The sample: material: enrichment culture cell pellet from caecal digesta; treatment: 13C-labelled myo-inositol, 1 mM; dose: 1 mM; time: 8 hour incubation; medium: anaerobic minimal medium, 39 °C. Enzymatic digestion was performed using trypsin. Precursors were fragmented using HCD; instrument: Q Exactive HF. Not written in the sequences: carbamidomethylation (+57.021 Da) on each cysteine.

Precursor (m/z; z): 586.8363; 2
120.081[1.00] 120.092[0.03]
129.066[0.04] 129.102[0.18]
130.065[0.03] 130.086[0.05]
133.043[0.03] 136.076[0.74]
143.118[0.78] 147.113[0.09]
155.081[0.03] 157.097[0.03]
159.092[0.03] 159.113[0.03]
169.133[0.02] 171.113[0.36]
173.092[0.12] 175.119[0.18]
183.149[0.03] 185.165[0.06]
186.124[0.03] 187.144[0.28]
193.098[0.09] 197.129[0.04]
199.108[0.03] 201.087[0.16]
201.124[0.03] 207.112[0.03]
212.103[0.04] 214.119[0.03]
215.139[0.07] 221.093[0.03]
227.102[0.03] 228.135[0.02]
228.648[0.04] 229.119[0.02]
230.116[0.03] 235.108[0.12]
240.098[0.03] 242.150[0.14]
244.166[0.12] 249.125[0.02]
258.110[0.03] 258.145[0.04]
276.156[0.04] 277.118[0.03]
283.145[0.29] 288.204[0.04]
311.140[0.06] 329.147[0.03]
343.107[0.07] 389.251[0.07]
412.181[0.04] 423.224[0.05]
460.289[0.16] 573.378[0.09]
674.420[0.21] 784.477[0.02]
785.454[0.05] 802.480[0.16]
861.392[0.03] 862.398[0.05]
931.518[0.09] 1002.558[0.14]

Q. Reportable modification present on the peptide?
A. None to report.

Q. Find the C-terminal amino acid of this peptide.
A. It is arginine (R).

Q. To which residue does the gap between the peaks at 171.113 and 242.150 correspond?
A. The difference is 71.037, which corresponds to alanine (A), residue mass 71.037.

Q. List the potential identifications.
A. GIAEQTIATLR (confidence 99%)

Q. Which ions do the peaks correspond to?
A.
y(1)+	175.119
y(2)+	288.204
y(3)+	389.251
y(4)+	460.289
y(5)+	573.378
y(6)+	674.420
y(7)+	802.480
y(8)+	931.518
y(9)+	1002.558
b(2)+	171.113
b(3)+	242.150
y(7)-H2O+	784.477
y(7)-NH3+	785.454
a(2)+	143.118
internal AEQ	329.147

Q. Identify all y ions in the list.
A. y1, y2, y3, y4, y5, y6, y7, y8 and y9.